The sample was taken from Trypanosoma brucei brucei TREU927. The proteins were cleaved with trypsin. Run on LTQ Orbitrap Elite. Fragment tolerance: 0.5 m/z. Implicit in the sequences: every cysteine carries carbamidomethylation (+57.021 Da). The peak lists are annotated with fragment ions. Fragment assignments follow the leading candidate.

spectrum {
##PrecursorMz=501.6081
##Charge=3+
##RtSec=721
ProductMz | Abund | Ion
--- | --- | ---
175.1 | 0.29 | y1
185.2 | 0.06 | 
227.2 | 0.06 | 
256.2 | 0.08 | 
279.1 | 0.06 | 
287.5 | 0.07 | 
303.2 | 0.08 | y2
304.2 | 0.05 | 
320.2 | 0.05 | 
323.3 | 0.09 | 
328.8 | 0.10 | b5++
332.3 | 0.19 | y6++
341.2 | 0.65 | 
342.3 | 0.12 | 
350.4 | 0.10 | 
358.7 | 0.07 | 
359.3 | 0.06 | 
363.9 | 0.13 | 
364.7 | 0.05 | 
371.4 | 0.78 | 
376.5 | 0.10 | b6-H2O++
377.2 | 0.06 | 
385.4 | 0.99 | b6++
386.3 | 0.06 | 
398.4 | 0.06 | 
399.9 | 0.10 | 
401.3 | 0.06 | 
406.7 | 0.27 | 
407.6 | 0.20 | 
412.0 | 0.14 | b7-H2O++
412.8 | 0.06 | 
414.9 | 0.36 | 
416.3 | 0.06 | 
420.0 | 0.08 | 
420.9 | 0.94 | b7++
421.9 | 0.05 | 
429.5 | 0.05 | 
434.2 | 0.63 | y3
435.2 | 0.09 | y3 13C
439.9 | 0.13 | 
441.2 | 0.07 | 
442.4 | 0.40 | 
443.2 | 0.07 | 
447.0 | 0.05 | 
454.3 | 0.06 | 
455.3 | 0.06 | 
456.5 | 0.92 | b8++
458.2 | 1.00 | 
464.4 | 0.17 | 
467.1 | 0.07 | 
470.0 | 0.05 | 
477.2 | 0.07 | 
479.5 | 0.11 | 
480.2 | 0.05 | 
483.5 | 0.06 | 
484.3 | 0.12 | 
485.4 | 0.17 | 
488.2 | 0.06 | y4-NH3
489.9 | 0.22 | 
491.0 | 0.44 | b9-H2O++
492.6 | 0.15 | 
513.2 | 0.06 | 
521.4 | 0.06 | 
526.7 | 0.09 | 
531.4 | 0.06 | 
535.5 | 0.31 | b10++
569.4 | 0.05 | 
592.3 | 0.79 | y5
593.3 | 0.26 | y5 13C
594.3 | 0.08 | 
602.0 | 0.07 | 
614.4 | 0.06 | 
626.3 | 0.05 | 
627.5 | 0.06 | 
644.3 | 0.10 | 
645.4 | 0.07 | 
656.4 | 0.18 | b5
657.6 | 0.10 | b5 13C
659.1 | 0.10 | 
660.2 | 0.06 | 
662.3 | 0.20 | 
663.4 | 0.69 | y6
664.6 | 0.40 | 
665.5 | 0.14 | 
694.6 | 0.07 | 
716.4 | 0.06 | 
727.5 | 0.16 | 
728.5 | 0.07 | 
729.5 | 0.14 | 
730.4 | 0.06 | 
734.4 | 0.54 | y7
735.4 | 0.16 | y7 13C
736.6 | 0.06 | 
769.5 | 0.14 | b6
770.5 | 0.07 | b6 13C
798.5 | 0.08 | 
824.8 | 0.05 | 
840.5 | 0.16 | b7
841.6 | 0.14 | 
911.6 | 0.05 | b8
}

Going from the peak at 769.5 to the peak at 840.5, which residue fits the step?
They sit 71.0 apart, and that matches alanine (A) (residue mass 71.0).

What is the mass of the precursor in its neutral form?
1501.802 Da, which is the difference m/z − 1.00728 multiplied by 3.

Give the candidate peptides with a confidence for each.
1. KREELLAASAMQR - very high, 99%